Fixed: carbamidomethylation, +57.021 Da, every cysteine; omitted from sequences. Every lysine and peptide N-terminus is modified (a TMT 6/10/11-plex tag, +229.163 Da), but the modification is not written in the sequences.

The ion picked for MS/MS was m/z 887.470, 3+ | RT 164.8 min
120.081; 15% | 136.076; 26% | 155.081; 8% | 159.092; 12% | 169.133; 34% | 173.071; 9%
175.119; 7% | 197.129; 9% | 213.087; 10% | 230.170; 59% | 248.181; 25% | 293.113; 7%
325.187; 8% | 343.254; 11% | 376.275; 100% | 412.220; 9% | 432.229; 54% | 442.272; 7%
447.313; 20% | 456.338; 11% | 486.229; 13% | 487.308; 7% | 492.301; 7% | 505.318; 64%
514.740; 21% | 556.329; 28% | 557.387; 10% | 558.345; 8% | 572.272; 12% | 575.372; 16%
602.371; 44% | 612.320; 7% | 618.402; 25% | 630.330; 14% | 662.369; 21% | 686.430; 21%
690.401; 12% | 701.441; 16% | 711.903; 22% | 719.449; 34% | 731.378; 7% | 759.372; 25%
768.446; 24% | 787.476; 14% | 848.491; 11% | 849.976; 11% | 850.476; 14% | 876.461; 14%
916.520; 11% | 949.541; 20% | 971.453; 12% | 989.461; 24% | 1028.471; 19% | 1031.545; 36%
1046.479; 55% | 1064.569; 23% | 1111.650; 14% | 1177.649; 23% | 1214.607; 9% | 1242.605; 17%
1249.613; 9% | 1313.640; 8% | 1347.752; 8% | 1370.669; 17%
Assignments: 376.28 [y1+] | 505.32 [y2+] | 618.40 [y3+] | 719.45 [y4+] | 848.49 [y5+] | 949.54 [y6+] | 1064.57 [y7+] | 1177.65 [y8+] | 1347.75 [y10+] | 432.23 [b2+] | 630.33 [b4+] | 759.37 [b5+] | 989.46 [b7+] | 1046.48 [b8+] | 1242.61 [b10+] | 1313.64 [b11+] | 1370.67 [b12+] | 487.31 [y2-H2O+] | 701.44 [y4-H2O+] | 612.32 [b4-H2O+] | 971.45 [b7-H2O+] | 1028.47 [b8-H2O+] | 731.38 [a5+] | 1214.61 [a10+] | 155.08 [GP internal] | 169.13 [PV-CO internal] | 197.13 [PV internal] | 213.09 [DP internal] | 325.19 [GPVA internal] | 230.17 [cleaved tag]
Candidate peptides:
1. SDPTEETGPVAGILDTETLEK (very strong)
Mods: only the fixed ones | Monoisotopic mass: 2659.3846 Da | Organism: Homo sapiens | Termini: one end was not made by the enzyme | Order taken from the database: S1-D2, P3-T4, E6-T7, P9-V10

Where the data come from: Sample source (organism): Homo sapiens. Recorded for this sample: material: lung tissue; clinical group: never-smoker lung adenocarcinoma without EGFR or ALK alteration; extract: tryptic peptides, high-pH reversed-phase fraction, global proteome; fraction: 14. Digested with trypsin. Recorded with HCD fragmentation (instrument: Q Exactive).